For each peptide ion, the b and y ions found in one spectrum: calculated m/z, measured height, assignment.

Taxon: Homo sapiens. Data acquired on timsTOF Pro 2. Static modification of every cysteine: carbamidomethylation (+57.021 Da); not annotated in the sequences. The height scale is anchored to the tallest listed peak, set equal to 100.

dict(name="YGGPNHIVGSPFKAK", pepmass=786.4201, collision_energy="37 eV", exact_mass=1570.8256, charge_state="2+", ms2=[(590.366, 100, "y5"), (626.268, 72, "b6"), (677.398, 56, "y6"), (734.420, 44, "y7"), (739.352, 67, "b7"), (833.488, 76, "y8"), (838.421, 72, "b8"), (1226.595, 33, "b12"), (1354.690, 69, "b13")])

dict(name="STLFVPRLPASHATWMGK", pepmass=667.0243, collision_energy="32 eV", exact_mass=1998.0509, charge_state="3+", ms2=[(302.171, 31, "b3"), (335.175, 44, "y3"), (401.235, 24, "b7^2"), (415.703, 39, "y7^2"), (449.239, 29, "b4"), (521.254, 18, "y4"), (543.263, 37, "y10^2"), (548.308, 33, "b5"), (622.302, 31, "y5"), (689.385, 29, "b13^2"), (693.339, 40, "y6"), (726.382, 100, "y13^2"), (775.917, 45, "y14^2"), (830.398, 26, "y7"), (849.451, 31, "y15^2"), (905.993, 40, "y16^2"), (914.546, 44, "b8"), (917.430, 32, "y8"), (926.980, 25, "b17^2"), (956.517, 12, "y17^2"), (988.467, 25, "y9"), (1082.636, 13, "b10"), (1169.668, 28, "b11")])

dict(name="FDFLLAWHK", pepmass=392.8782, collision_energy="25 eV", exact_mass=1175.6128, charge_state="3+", ms2=[(410.171, 61, "b3"), (470.251, 89, "y3"), (541.288, 77, "y4"), (654.372, 69, "y5"), (767.456, 100, "y6")])

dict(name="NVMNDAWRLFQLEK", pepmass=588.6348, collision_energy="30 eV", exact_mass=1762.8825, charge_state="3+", ms2=[(276.155, 42, "y2"), (467.279, 48, "y7^2"), (560.319, 28, "y8^2"), (653.351, 35, "y10^2"), (664.366, 10, "y5"), (710.373, 43, "y11^2"), (775.893, 100, "y12^2"), (777.451, 24, "y6"), (825.427, 56, "y13^2"), (1119.631, 8, "y8"), (1190.668, 25, "y9")])

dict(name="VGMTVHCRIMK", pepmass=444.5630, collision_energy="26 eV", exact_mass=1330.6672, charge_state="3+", ms2=[(389.185, 47, "b4"), (422.718, 45, "y6^2"), (522.776, 63, "y8^2"), (547.338, 21, "y4"), (588.296, 3, "y9^2"), (616.807, 100, "y10^2"), (707.369, 43, "y5"), (844.428, 94, "y6"), (943.496, 31, "y7")])

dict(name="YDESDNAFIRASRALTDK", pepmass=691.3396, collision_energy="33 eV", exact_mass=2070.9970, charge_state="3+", ms2=[(279.098, 15, "b2"), (408.140, 56, "b3"), (476.271, 43, "y4"), (509.294, 38, "y9^2"), (610.199, 43, "b5"), (674.888, 62, "y12^2"), (685.305, 10, "b12^2"), (731.910, 5, "y13^2"), (789.423, 100, "y14^2"), (790.442, 33, "y7"), (832.939, 56, "y15^2"), (897.461, 97, "y16^2"), (954.974, 63, "y17^2"), (963.453, 45, "b17^2")])

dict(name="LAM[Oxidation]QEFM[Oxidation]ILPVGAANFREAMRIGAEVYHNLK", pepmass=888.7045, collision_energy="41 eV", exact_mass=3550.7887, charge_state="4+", ms2=[(332.164, 61, "b3"), (460.222, 48, "b4"), (589.265, 66, "b5"), (736.333, 100, "b6"), (815.922, 96, "y14^2"), (883.369, 75, "b7"), (902.473, 8, "y7"), (996.453, 58, "b8"), (1030.532, 43, "y9"), (1109.537, 43, "b9")])

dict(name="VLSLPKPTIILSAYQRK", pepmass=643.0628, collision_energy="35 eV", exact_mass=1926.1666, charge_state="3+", ms2=[(300.192, 34, "b3"), (333.190, 60, "y5^2"), (376.706, 19, "y6^2"), (431.272, 27, "y3"), (433.248, 65, "y7^2"), (489.790, 66, "y8^2"), (531.850, 16, "b10^2"), (546.332, 49, "y9^2"), (594.336, 52, "y4"), (638.424, 34, "b6"), (645.382, 31, "y11^2"), (665.373, 52, "y5"), (667.426, 36, "b13^2"), (709.430, 45, "y12^2"), (752.405, 100, "y6"), (757.956, 72, "y13^2"), (814.498, 27, "y14^2"), (836.524, 42, "b8"), (858.014, 33, "y15^2"), (865.489, 60, "y7"), (914.556, 38, "y16^2"), (949.608, 55, "b9"), (978.573, 51, "y8"), (1062.692, 29, "b10"), (1091.657, 24, "y9"), (1175.776, 21, "b11"), (1289.758, 30, "y11"), (1496.909, 23, "b14")])

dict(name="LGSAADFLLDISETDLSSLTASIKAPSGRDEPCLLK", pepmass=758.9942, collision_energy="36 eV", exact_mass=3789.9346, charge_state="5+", ms2=[(260.197, 22, "y2"), (373.281, 18, "y3"), (400.219, 28, "b5"), (515.246, 34, "b6"), (630.364, 36, "y5"), (662.314, 100, "b7"), (671.843, 34, "y12^2"), (735.890, 52, "y13^2"), (759.407, 14, "y6"), (775.398, 57, "b8"), (835.948, 38, "y15^2"), (871.467, 30, "y16^2"), (888.483, 42, "b9"), (921.991, 39, "y17^2"), (978.533, 47, "y18^2"), (1003.509, 53, "b10"), (1022.049, 40, "y19^2"), (1065.565, 41, "y20^2"), (1087.556, 35, "y9"), (1116.594, 32, "b11"), (1122.107, 54, "y21^2"), (1174.589, 16, "y10"), (1179.620, 59, "y22^2"), (1203.626, 31, "b12"), (1230.144, 39, "y23^2"), (1548.743, 29, "b15")])

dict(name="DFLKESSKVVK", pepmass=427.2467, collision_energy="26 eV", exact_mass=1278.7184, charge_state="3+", ms2=[(345.250, 40, "y3"), (376.187, 59, "b3"), (452.777, 52, "y8^2"), (509.319, 100, "y9^2"), (560.377, 57, "y5"), (647.409, 40, "y6"), (776.451, 65, "y7"), (904.546, 63, "y8")])

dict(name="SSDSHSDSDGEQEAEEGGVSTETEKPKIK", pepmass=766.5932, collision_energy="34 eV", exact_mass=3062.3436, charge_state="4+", ms2=[(485.345, 54, "y4"), (552.689, 15, "b11^2"), (580.830, 100, "y10^2"), (601.221, 38, "b6"), (616.719, 82, "b12^2"), (658.875, 77, "y12^2"), (681.240, 56, "b13^2"), (687.385, 23, "y13^2"), (716.248, 58, "b7"), (751.907, 65, "y14^2"), (816.428, 66, "y15^2"), (851.947, 68, "y16^2"), (916.468, 24, "y17^2"), (918.307, 20, "b9"), (975.329, 31, "b10"), (1073.620, 58, "y9"), (1104.371, 49, "b11"), (1160.652, 40, "y10"), (1232.430, 59, "b12"), (1361.472, 60, "b13"), (1561.552, 28, "b15")])